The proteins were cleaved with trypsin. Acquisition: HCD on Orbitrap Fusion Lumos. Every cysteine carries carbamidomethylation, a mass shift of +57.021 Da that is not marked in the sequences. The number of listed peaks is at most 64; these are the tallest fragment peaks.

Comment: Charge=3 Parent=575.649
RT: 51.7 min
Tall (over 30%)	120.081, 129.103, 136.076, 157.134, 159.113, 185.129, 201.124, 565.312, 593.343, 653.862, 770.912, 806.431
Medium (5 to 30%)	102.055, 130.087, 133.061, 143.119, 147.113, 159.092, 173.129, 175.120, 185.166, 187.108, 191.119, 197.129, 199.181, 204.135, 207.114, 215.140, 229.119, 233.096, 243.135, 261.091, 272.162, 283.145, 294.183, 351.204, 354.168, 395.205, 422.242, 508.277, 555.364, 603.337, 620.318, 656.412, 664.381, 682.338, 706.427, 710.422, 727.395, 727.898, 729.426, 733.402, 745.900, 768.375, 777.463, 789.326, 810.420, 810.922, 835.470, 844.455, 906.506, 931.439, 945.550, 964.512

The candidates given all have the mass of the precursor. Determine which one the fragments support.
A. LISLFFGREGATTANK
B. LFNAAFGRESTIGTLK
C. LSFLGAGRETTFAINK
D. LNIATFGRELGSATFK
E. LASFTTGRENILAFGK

(E)

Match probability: 0.99
Fragment assignments: y1 at 147.113 | y2 at 204.135 | y3 at 351.204 | y4 at 422.242 | y11(2+) at 603.337 | y12(2+) at 653.862 | y13(2+) at 727.395 | y14(2+) at 770.912 | y15(2+) at 806.431 | b2 at 185.129 | b3 at 272.162 | y1-18 at 129.103 | y1-17 at 130.087 | y2-17 at 187.108 | a2 at 157.134 | imm E at 102.055 | imm F at 120.081 | y13(2+) 13C at 727.898
Looks chimeric with: ELELVGIGYR, charge 2, m/z 574.82; its peaks: y1 at 175.120 | b2 at 243.135 | y3 at 395.205 | y5 at 565.312 | y6 at 664.381 | y7 at 777.463 | y8 at 906.506